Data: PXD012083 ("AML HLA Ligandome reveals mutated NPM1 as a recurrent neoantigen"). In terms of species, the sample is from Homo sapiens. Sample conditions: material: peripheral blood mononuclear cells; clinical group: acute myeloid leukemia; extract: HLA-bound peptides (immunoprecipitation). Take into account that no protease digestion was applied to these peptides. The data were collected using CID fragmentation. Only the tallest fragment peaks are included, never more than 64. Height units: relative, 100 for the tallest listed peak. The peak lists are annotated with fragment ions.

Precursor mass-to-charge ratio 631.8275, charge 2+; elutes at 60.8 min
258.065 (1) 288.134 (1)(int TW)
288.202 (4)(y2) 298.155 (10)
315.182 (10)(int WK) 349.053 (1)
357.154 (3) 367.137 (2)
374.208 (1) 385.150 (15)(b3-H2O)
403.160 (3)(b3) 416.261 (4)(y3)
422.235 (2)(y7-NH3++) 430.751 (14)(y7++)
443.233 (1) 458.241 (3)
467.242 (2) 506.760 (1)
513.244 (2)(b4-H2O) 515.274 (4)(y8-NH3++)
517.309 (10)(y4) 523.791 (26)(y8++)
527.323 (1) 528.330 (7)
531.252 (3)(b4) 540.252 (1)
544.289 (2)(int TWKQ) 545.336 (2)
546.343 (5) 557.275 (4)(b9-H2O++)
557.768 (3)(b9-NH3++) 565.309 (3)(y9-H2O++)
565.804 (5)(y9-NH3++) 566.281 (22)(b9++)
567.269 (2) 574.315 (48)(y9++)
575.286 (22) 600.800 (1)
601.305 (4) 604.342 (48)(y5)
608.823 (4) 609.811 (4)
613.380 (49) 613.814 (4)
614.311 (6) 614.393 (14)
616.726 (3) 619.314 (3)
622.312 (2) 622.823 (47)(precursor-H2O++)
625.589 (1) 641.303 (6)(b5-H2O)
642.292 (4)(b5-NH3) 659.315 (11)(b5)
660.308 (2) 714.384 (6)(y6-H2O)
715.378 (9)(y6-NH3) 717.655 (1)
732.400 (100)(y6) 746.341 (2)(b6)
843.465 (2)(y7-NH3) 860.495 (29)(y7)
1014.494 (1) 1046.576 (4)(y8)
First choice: DTWKQSTQRL
Posterior probability: 0.99
Formula: C54H87N17O18
Calculated monoisotopic mass: 1261.6415 Da
Error: -0.8 ppm
Protein match: Insulin-like growth factor 2 (IGF2, P01344)
Position in protein: 117-126
Taxon: Homo sapiens
Measured neutral mass: 1261.640 Da